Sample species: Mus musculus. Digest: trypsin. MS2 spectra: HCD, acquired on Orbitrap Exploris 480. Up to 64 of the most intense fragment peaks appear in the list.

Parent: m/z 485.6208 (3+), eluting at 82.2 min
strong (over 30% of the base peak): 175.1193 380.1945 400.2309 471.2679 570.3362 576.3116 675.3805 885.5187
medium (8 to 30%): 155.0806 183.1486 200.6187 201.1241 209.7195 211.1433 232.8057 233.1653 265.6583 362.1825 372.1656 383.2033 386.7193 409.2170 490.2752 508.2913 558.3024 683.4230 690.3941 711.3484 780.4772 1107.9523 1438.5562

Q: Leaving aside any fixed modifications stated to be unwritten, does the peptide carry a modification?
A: No modifications to list.

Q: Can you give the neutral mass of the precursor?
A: Neutral mass: 1453.841 Da; formula: (m/z − 1.00728) × 3.

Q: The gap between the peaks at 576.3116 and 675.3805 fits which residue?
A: For a gap of 99.0689, the match is valine (V), with residue mass 99.0684.

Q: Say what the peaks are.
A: y1 +R (175.1193), y3 +PQ (400.2309), y3(2+) (200.6187), y4 +A (471.2679), y5 +V (570.3362), y6 +L (683.4230), y7 +P (780.4772), b3 +ELH (380.1945), b5 +PV (576.3116), b6 +V (675.3805), b7(2+) +P (386.7193), b8 +L (885.5187), y3-NH3 (383.2033), b3-H2O (362.1825), b5-H2O (558.3024), internal PL-CO (183.1486), internal PL (211.1433)

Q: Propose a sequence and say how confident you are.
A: ELHPVVPLVAPQR, almost certain, 99%

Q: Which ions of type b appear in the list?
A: b3, b5, b6, b7 and b8.

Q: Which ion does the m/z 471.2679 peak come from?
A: The ion y4 gives the peak at m/z 471.2679; it corresponds to the last 4 residues (APQR), charge 1+.